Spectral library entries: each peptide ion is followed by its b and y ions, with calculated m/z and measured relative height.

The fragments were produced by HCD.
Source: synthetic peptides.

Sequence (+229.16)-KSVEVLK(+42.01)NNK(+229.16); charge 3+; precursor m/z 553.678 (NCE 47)
673.408; 100 <b4>
376.276; 48 <y1>
604.362; 46 <y3>
445.297; 38 <b2>
544.366; 36 <b3>
490.319; 33 <y2>
772.477; 21 <b5>
774.467; 14 <y4>
885.561; 5 <b6>
887.551; 3 <y5>
387.737; 2 <y4^2>

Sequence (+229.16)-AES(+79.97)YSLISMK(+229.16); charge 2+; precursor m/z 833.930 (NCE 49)
301.207; 100 <b1>
376.276; 76 <y1>
430.250; 60 <b2>
594.348; 30 <y3>
507.316; 15 <y2>
707.432; 8 <y4>

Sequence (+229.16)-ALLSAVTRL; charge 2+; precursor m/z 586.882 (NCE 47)
301.207; 100 <b1>
414.291; 80 <b2>
614.407; 76 <b4>
685.445; 60 <b5>
527.375; 48 <b3>
646.388; 21 <y6>
759.472; 20 <y7>
288.203; 14 <y2>
784.513; 12 <b6>
389.251; 10 <y3>
872.556; 7 <y8>
521.335; 6 <b8^2>
559.356; 5 <y5>
488.319; 4 <y4>
132.102; 3 <y1>

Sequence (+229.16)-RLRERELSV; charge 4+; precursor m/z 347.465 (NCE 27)
423.924; 100 <b8^3>
357.219; 89 <b6^3>
314.205; 70 <b5^3>
394.914; 70 <b7^3>
118.086; 41 <y1>
205.118; 24 <y2>
328.232; 11 <b3^2>
193.639; 8 <b1^2>
219.157; 5 <b3^3>
262.171; 5 <b4^3>
392.753; 5 <b4^2>
501.291; 5 <y8^2>
603.346; 3 <y5>

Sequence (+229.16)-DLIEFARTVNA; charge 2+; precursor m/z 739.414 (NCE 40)
345.197; 100 <b1>
700.408; 76 <b4>
458.281; 53 <b2>
571.365; 40 <b3>
847.476; 35 <b5>
1133.631; 27 <y10>
778.421; 24 <y7>
918.513; 24 <b6>
204.098; 14 <y2>
537.811; 13 <b7^2>
1020.547; 13 <y9>
907.463; 11 <y8>
694.890; 10 <b10^2>
560.315; 7 <y5>
631.352; 6 <y6>
588.335; 4 <b8^2>

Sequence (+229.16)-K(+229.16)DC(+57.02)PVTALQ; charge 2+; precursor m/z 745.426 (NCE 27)
672.391; 100 <b8^2>
615.849; 81 <b7^2>
580.331; 26 <b6^2>
529.807; 18 <b5^2>
147.076; 17 <y1>
260.160; 12 <y2>
702.455; 12 <b2>
432.245; 5 <y4>
788.397; 5 <y7>
1058.607; 5 <b5>
1230.692; 4 <b7>
1343.776; 3 <b8>
331.198; 2 <y3>
480.273; 2 <b4^2>
587.428; 2 <b1>
628.366; 2 <y6>
862.486; 2 <b3>
1159.655; 2 <b6>

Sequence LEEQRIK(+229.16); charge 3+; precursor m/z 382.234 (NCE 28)
516.306; 100 <y6^2>
451.785; 73 <y5^2>
387.263; 19 <y4^2>
376.276; 11 <y1>
243.134; 6 <b2>
489.360; 3 <y2>
323.234; 1 <y3^2>

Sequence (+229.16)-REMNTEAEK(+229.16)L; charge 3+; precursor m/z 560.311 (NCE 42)
489.360; 100 <y2>
689.440; 100 <y4>
495.747; 91 <b6^2>
618.402; 61 <y3>
595.787; 40 <b8^2>
531.266; 32 <b7^2>
258.161; 30 <b2^2>
380.702; 28 <b4^2>
818.482; 25 <y5>
431.226; 24 <b5^2>
990.488; 23 <b6>
760.397; 17 <b4>
1190.567; 17 <b8>
132.102; 16 <y1>
386.271; 16 <b1>
193.639; 14 <b1^2>
515.314; 13 <b2>
646.354; 11 <b3>
919.530; 9 <y6>
1061.525; 7 <b7>
323.681; 6 <b3^2>
861.445; 6 <b5>
774.416; 3 <b9^2>
1164.613; 3 <y8>

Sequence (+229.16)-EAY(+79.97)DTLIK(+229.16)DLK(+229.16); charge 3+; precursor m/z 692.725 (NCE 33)
644.934; 100 <y7^2>
794.407; 66 <b9^2>
489.360; 56 <y2>
788.307; 38 <b4>
481.326; 30 <y4^2>
537.868; 29 <y5^2>
376.276; 26 <y1>
359.213; 25 <b1>
736.894; 22 <b8^2>
604.387; 18 <y3>
859.481; 18 <y10^2>
594.410; 11 <y6^2>
850.949; 10 <b10^2>
430.250; 5 <b2>
702.447; 5 <y8^2>
1002.438; 5 <b6>
1115.522; 5 <b7>
673.280; 3 <b3>
823.962; 3 <y9^2>
889.354; 3 <b5>

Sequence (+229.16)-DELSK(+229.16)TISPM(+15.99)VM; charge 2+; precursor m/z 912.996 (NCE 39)
666.892; 100 <b8^2>
566.834; 98 <b6^2>
345.197; 81 <b1>
623.376; 70 <b7^2>
474.240; 53 <b2>
587.324; 29 <b3>
674.356; 21 <b4>
715.419; 18 <b9^2>
1132.661; 17 <b6>
493.215; 14 <y4>
788.936; 13 <b10^2>
1031.614; 13 <b5>
249.127; 12 <y2>
150.058; 11 <y1>
1245.745; 9 <b7>
1332.777; 8 <b8>

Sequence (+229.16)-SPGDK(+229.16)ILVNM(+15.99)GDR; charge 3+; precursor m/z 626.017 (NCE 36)
175.119; 100 <y1>
317.202; 68 <b1>
586.303; 60 <b4>
585.368; 52 <b7^2>
528.826; 44 <b6^2>
634.903; 36 <b8^2>
472.284; 28 <b5^2>
691.924; 28 <b9^2>
645.874; 20 <y9^2>
780.424; 16 <y12^2>
851.466; 16 <b12^2>
347.167; 12 <y3>
793.952; 8 <b11^2>
290.146; 4 <y2>

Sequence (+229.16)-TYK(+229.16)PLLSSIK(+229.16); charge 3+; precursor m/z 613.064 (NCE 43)
376.276; 100 <y1>
426.273; 66 <b3^2>
331.218; 60 <b1>
663.424; 52 <y4>
531.342; 45 <b5^2>
986.645; 44 <y7>
494.281; 29 <b2>
576.392; 29 <y3>
489.360; 24 <y2>
587.884; 22 <b6^2>
776.508; 22 <y5>
631.400; 17 <b7^2>
674.916; 13 <b8^2>
851.539; 11 <b3>
474.800; 10 <b4^2>
672.455; 9 <y8^2>
753.987; 7 <y9^2>
889.592; 7 <y6>
731.458; 5 <b9^2>
1061.676; 4 <b5>
1174.760; 2 <b6>
948.592; 1 <b4>

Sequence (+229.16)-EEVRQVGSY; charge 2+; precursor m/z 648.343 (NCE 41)
488.255; 100 <b2>
372.216; 72 <b4^2>
182.081; 57 <y1>
587.324; 52 <b3>
359.213; 43 <b1>
808.431; 34 <y7>
269.113; 30 <y2>
436.245; 19 <b5^2>
743.425; 17 <b4>
557.806; 16 <b8^2>
937.474; 15 <y8>
514.290; 9 <b7^2>
485.780; 7 <b6^2>
709.363; 7 <y6>
326.135; 5 <y3>
553.262; 2 <y5>
871.484; 2 <b5>
425.203; 1 <y4>

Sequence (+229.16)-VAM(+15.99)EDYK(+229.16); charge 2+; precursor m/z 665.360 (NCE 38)
539.339; 100 <y2>
329.239; 91 <b1>
400.276; 46 <b2>
376.276; 34 <y1>
654.366; 18 <y3>
783.409; 12 <y4>
791.381; 9 <b5>
547.311; 4 <b3>
1001.481; 4 <y6>
676.354; 2 <b4>
930.444; 2 <y5>
954.444; 2 <b6>